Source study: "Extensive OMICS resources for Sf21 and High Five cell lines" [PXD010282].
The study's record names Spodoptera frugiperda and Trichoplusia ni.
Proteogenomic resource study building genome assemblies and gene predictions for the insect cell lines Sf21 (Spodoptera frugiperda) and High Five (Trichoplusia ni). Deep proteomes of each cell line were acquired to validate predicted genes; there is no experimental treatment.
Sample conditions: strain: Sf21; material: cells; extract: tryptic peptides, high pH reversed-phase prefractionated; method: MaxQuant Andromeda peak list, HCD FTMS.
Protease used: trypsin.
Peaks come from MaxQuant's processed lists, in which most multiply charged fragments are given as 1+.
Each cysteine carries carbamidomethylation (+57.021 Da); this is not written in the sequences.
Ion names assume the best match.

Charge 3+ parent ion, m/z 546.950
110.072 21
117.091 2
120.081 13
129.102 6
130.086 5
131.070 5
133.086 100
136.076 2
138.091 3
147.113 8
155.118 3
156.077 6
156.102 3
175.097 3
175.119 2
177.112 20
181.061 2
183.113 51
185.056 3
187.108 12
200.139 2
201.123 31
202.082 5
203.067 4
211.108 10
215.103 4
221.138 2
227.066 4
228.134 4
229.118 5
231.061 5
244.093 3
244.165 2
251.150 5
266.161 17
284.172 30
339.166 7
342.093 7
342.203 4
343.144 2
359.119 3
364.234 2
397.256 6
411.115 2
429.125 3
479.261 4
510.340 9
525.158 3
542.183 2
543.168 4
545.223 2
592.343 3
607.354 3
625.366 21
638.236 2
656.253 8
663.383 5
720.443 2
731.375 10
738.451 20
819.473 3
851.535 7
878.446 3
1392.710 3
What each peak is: 147.113: y1, 284.172: y2, 397.256: y3, 510.340: y4, 625.366: y5, 738.451: y6, 851.535: y7, 229.118: b2, 129.102: y1-H2O, 130.086: y1-NH3, 266.161: y2-H2O, 607.354: y5-H2O, 720.443: y6-H2O, 1392.710: y12-H2O, 211.108: b2-H2O, 339.166: b3-H2O, 656.253: b6-H2O, 201.123: a2, 342.203: internal LLD, 359.119: internal QDD, 364.234: internal LIH, 479.261: internal DLIH, 110.072: imm(H)
Peptide call: EVQDDSNLLDLIHK
Chance of being right: 99%
Formula: C70H115N19O26 | Share of listed intensity explained: 42% | Order not shown by the fragments: E1-V2, Q3-N7